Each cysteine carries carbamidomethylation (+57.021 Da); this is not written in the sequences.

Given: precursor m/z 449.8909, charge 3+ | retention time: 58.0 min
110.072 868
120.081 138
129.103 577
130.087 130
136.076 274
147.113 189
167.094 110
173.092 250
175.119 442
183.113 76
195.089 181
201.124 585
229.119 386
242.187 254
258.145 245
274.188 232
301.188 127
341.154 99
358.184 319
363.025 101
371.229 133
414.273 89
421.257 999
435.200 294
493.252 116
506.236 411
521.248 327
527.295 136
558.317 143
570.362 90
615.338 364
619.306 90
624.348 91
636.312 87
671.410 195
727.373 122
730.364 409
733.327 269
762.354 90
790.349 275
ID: NSRYPN(deam)GHFVR
Estimated confidence: 99%
Other contenders: none found
PTMs: deamidation on N6
Formula: C59H86N20O17
Monoisotopic mass: 1346.6480 Da
Precursor error: +2.1 ppm
Share of listed intensity explained: 55%
Protein match: Exosome complex exonuclease RRP44 (DIS3, Q9Y2L1)
Location: 408-418
Neutral mass: 1346.651 Da
Residues whose order the peaks leave open: N1-R3
Assignments: 421.257 -> y3 | 110.072 -> Imm-H | 175.119 -> y1 | 730.364 -> y6 | 615.338 -> y5 | 521.248 -> b4 | 358.184 -> b3 | 790.349 -> b7 | 136.076 -> Imm-Y | 733.327 -> b6 | 274.188 -> y2 | 195.089 -> internal GH | 558.317 -> y4 | 120.081 -> Imm-F | 493.252 -> a4 | 167.094 -> internal GH-CO | 341.154 -> b3-NH3 | 762.354 -> a7

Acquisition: The sample derives from Homo sapiens. Peptides were generated by digestion with trypsin. Ion dissociation was performed by HCD.